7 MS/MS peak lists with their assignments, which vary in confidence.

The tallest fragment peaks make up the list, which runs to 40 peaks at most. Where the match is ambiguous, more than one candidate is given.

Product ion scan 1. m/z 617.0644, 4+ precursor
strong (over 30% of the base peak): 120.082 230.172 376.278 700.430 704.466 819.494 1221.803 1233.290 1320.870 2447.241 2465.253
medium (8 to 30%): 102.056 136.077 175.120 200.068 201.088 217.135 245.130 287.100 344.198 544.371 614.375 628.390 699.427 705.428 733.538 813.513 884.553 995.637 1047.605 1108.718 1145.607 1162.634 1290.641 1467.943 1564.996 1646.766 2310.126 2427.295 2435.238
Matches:
1. [TMT6plex]-ELAAFAQFASDLDDATRK[TMT6plex] and a calcium ion in place of two protons (+37.947 Da), position not fixed by the fragments 40%
Explained peaks: 376.278 -> y1 +K[TMT6plex], 704.466 -> y4 +ATR, 819.494 -> y5 +D, 1047.605 -> y7 +LD, 614.375 -> b4, 1646.766 -> b13, 2465.253 -> precursor, 102.056 -> immonium E, 120.082 -> immonium F, 230.172 -> whole tag

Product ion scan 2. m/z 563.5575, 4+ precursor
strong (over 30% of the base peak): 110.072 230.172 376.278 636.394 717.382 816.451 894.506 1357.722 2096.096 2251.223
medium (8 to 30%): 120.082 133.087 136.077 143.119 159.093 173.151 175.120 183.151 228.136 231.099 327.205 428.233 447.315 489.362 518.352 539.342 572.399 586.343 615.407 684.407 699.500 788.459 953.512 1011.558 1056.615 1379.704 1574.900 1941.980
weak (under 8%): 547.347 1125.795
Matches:
1. [TMT6plex]-EGGK[TMT6plex]PEWDWAPAAK[TMT6plex] plus a sodium ion in place of a proton (+21.982 Da), site not determined 40%
Explained peaks: 376.278 -> y1 +K[TMT6plex], 447.315 -> y2 +A, 518.352 -> y3 +A, 615.407 -> y4 +P, 1056.615 -> b6, 1379.704 -> b8 +WD[Cation:Na], 2251.223 -> precursor, 159.093 -> immonium W, 230.172 -> whole tag

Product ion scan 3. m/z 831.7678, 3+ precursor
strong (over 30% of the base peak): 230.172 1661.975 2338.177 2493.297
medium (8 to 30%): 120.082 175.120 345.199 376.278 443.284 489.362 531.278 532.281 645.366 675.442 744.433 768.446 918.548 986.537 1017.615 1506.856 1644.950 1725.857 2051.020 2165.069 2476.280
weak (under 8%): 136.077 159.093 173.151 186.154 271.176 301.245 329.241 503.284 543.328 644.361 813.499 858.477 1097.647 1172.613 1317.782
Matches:
1. [TMT6plex]-VNPIDFENSEGNLGLANAVLR and a sodium ion in place of a proton (+21.982 Da), position not fixed by the fragments 40%
Explained peaks: 175.120 -> y1 +R, 813.499 -> y8, 1097.647 -> y11 +GNL, 1725.857 -> y16, 2051.020 -> y19 +PID, 2165.069 -> y20 +N, 329.241 -> b1 +[TMT6plex]-V, 443.284 -> b2 +N, 768.446 -> b5 +PID, 271.176 -> y2-NH3, 301.245 -> a1, 2493.297 -> precursor, 120.082 -> immonium F, 230.172 -> whole tag

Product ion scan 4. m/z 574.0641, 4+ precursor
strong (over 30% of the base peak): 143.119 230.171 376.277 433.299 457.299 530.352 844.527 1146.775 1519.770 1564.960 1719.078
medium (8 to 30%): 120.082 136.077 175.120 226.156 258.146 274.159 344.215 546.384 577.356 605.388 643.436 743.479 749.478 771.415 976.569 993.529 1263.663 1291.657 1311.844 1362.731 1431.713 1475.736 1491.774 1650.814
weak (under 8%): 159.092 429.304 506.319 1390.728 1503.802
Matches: unassigned

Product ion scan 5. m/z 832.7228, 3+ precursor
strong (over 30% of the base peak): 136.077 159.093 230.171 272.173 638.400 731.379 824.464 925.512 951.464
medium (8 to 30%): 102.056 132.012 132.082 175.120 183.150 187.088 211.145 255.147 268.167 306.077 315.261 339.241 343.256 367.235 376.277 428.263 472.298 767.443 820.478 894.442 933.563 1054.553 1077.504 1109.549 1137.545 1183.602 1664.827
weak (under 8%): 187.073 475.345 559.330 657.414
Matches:
1. [TMT6plex]-IESGDYGW[Oxidation]C[Carbamidomethyl]EETGEPIGVPR 75%
Explained peaks: 175.120 -> y1 +R, 272.173 -> y2 +P, 428.263 -> y4 +GV, 638.400 -> y6 +PI, 767.443 -> y7 +E, 824.464 -> y8 +G, 925.512 -> y9 +T, 1054.553 -> y10 +E, 1183.602 -> y11 +E, 343.256 -> b1 +[TMT6plex]-I, 472.298 -> b2 +E, 559.330 -> b3 +S, 731.379 -> b5 +GD, 894.442 -> b6 +Y, 951.464 -> b7 +G, 255.147 -> y2-NH3, 315.261 -> a1, 183.150 -> int. PI-CO, 187.073 -> int. GE, 211.145 -> int. PI, 268.167 -> int. PIG, 367.235 -> int. PIGV, 102.056 -> immonium E, 136.077 -> immonium Y, 159.093 -> immonium W, 230.171 -> whole tag

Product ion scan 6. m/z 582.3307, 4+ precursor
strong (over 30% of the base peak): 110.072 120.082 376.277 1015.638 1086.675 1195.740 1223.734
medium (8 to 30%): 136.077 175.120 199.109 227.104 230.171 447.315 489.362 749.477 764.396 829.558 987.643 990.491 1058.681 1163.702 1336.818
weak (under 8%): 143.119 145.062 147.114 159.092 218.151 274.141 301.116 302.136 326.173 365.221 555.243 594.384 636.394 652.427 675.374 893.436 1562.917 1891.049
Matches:
1. [TMT6plex]-KIEWAHLPEVNDAFAK[TMT6plex] 25%
2. K[TMT6plex]IEWAHLPEVNDAFAK[TMT6plex] 10%
Explained peaks (top candidate): 376.277 -> y1 +K[TMT6plex], 447.315 -> y2 +A, 594.384 -> y3 +F, 301.116 -> int. NDA, 326.173 -> int. PEV, 555.243 -> int. PEVND, 110.072 -> immonium H, 120.082 -> immonium F, 159.092 -> immonium W, 230.171 -> whole tag

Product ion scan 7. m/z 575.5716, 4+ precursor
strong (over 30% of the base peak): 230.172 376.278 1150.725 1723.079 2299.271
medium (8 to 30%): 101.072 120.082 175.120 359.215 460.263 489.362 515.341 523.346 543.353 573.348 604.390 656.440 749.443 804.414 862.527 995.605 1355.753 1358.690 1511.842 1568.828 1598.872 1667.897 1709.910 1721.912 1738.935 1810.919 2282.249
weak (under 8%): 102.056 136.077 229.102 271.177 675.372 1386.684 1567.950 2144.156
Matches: no reliable match

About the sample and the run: The biological material was derived from Cupriavidus necator H16. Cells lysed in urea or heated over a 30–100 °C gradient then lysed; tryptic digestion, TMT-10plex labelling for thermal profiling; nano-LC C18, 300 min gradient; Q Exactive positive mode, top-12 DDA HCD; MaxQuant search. Protein cleavage by trypsin. The instrument used was Q Exactive. The software merged each recognised isotope cluster into one peak at charge 1.